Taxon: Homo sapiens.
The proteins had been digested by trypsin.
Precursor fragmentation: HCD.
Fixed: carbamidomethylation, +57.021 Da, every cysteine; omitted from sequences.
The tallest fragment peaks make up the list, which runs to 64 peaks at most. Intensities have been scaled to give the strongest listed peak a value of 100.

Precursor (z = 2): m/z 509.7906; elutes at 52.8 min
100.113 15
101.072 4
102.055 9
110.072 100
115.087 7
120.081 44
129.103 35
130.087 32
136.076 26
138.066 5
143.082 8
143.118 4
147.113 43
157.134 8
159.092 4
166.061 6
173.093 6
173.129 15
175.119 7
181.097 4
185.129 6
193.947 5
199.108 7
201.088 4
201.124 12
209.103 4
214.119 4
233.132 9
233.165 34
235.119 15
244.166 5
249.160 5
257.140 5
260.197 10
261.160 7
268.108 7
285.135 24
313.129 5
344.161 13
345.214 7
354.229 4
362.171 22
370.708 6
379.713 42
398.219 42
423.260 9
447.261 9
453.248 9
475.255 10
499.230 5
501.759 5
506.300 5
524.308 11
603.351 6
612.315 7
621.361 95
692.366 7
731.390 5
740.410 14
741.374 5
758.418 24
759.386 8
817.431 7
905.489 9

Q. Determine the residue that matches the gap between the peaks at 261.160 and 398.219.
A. Observed 137.059, residue mass 137.059, matched to histidine (H).

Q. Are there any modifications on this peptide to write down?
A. No modification to report.

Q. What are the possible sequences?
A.
#1 IFHPTYIK (99%)

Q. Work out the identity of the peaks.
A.
| m/z | ion |
|---|---|
| 110.072 | imm. H |
| 621.361 | y5+ |
| 120.081 | imm. F |
| 147.113 | y1+ |
| 379.713 | y6++ |
| 398.219 | b3+ |
| 129.103 | y1-H2O+ |
| 233.165 | a2+ |
| 130.087 | y1-NH3+ |
| 136.076 | imm. Y |
| 758.418 | y6+ |
| 285.135 | int. FH |
| 362.171 | int. PTY |
| 235.119 | int. HP |
| 740.410 | y6-H2O+ |
| 344.161 | int. PTY-H2O |
| 524.308 | y4+ |
| 260.197 | y2+ |
| 475.255 | int. PTYI |
| 453.248 | y7++ |
| 905.489 | y7+ |
| 423.260 | y3+ |
| 759.386 | b6+ |
| 199.108 | int. PT |
| 261.160 | b2+ |
| 370.708 | y6-H2O++ |
| 603.351 | y5-H2O+ |
| 731.390 | a6+ |
| 741.374 | b6-H2O+ |
| 499.230 | int. HPTY |
| 257.140 | int. FH-CO |
| 506.300 | y4-H2O+ |
| 181.097 | int. PT-H2O |

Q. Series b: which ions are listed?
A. b2, b3 and b6.